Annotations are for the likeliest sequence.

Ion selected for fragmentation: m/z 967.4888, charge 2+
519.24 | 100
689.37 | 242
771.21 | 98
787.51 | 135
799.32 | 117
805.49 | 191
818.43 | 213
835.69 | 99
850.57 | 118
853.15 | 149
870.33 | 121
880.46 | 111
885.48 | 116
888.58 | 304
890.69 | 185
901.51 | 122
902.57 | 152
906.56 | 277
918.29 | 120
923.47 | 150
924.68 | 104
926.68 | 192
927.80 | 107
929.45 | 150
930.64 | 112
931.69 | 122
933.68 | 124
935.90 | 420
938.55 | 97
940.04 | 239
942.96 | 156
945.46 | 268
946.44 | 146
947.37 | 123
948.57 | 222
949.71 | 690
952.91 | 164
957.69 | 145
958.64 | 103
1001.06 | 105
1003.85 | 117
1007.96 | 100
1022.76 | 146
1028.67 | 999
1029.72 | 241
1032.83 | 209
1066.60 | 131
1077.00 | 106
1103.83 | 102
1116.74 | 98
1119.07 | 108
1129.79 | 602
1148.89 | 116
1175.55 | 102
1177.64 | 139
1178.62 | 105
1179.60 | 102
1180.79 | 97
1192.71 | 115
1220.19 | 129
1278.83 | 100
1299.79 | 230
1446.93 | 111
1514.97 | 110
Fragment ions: 519.24 = y5, 689.37 = y7, 818.43 = y8, 931.69 = y9, 1028.67 = y10, 1129.79 = y11, 1299.79 = y13, 1446.93 = y14, 805.49 = b8, 906.56 = b9, 1116.74 = b11, 1514.97 = b15, 787.51 = b8-H2O, 888.58 = b9-H2O, 1029.72 = y10 13C
Putative IDs:
- AVETSM[+15.9949]GLTPLEGLVMGGR (prob. 0.99)
Formula: C81H140N22O28S2 | Monoisotopic mass: 1932.9649 Da | Precursor error: -0.9 ppm | Matched intensity: 35% | Backbone bonds with an ion: 9 of 18 | Observed mass: 1932.963 Da | Stretches of unproven order: A1-S5, G7-L8, G13-L14, M16-R19

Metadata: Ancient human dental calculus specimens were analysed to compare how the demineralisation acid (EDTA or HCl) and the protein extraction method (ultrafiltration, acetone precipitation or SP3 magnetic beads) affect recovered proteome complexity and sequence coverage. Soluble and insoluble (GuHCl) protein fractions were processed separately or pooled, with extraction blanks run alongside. Experimental condition: organism: Homo sapiens; material: ancient dental calculus; protein fraction: insoluble (GuHCl). Proteins were proteolysed with trypsin. Fragments were measured at unit resolution, so match them within 0.5 m/z.